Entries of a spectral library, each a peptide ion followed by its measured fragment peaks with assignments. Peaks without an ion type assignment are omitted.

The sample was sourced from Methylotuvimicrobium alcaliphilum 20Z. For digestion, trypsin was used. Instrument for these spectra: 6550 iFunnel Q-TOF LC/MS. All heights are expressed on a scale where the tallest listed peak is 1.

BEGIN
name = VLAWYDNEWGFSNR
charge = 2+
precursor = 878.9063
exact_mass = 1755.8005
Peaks
- ion 72.080: 0.400 <Imm-V>
- ion 86.096: 0.443 <Imm-L/I>
- ion 136.075: 0.211 <Imm-Y>
- ion 159.090: 0.356 <Imm-W>
- ion 185.166: 0.412 <a2+>
- ion 213.160: 1.000 <b2+>
- ion 284.198: 0.749 <b3+>
- ion 289.159: 0.217 <y2+>
- ion 376.193: 0.588 <y3+>
- ion 442.280: 0.385 <a4+>
- ion 470.273: 0.344 <b4+>
- ion 580.284: 0.505 <y5+>
- ion 633.334: 0.183 <b5+>
- ion 737.314: 0.255 <y11++>
- ion 737.814: 0.327 <y11++ isotope>
- ion 766.360: 0.457 <y6+>
- ion 772.837: 0.237 <y12++>
- ion 773.337: 0.329 <y12++ isotope>
- ion 1124.484: 0.441 <y9+>
- ion 1287.538: 0.513 <y10+>
END
Confidence in the match: near certain

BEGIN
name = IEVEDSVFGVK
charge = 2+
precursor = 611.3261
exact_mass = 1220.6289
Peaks
- ion 72.080: 0.484 <Imm-V>
- ion 84.082: 0.048 <Imm-K-NH3>
- ion 86.096: 1.000 <Imm-L/I>
- ion 102.054: 0.065 <Imm-E>
- ion 120.079: 0.099 <Imm-F>
- ion 129.102: 0.074 <y1-H2O+>
- ion 147.112: 0.105 <y1+>
- ion 215.138: 0.435 <a2+>
- ion 243.134: 0.924 <b2+>
- ion 303.201: 0.058 <y3+>
- ion 342.204: 0.088 <b3+>
- ion 450.272: 0.049 <y4+>
- ion 636.375: 0.065 <y6+>
- ion 880.443: 0.253 <y8+>
- ion 979.510: 0.342 <y9+>
- ion 1108.555: 0.098 <y10+>
END
Confidence in the match: very likely

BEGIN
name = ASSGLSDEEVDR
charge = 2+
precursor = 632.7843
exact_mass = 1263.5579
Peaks
- ion 86.096: 0.495 <Imm-L/I>
- ion 159.074: 0.132 <b2+>
- ion 175.118: 0.204 <y1+>
- ion 285.118: 0.520 <b4-H2O+>
- ion 290.145: 0.140 <y2+>
- ion 388.217: 0.224 <a5+>
- ion 389.213: 0.187 <y3+>
- ion 398.197: 0.219 <b5-H2O+>
- ion 416.214: 0.623 <b5+>
- ion 544.744: 0.168 <y10-H2O++>
- ion 545.246: 0.245 <y10-NH3++>
- ion 553.747: 0.833 <y10++>
- ion 597.264: 0.248 <y11++>
- ion 623.776: 0.235 <parent-H2O++>
- ion 647.301: 0.176 <y5+>
- ion 762.325: 0.234 <y6+>
- ion 849.358: 1.000 <y7+>
- ion 1019.462: 0.272 <y9+>
- ion 1106.492: 0.222 <y10+>
END
Confidence in the match: near certain